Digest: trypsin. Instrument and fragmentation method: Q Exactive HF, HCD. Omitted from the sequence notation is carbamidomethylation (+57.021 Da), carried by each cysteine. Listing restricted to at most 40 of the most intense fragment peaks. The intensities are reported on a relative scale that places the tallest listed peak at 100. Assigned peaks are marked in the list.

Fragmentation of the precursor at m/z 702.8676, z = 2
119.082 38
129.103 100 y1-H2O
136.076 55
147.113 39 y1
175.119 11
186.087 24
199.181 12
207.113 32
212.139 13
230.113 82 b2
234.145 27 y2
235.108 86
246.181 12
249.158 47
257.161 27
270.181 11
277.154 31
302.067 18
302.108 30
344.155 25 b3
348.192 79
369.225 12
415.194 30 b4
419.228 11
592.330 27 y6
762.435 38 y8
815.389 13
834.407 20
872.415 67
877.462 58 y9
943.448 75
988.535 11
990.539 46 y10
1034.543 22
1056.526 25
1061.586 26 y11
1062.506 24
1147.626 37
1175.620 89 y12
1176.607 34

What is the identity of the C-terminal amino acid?
Lysine, written K.

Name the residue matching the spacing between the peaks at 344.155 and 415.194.
The peaks are 71.039 apart, matching alanine (A) with residue mass 71.037.

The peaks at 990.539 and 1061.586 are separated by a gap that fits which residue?
The difference is 71.047, which corresponds to alanine (A), residue mass 71.037.

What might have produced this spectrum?
1. TQNALDGLGTTVSK [99%]

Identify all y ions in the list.
y1, y2, y6, y8, y9, y10, y11 and y12.

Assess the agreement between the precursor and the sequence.
A theoretical m/z of 702.8701 puts the error at -3.5 ppm.

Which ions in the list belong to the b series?
b2, b3 and b4.

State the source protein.
Type VII secretion protein EsaA (BSQ49_01720, A0A3Q8CC76, Liquorilactobacillus hordei), residues 864 to 877.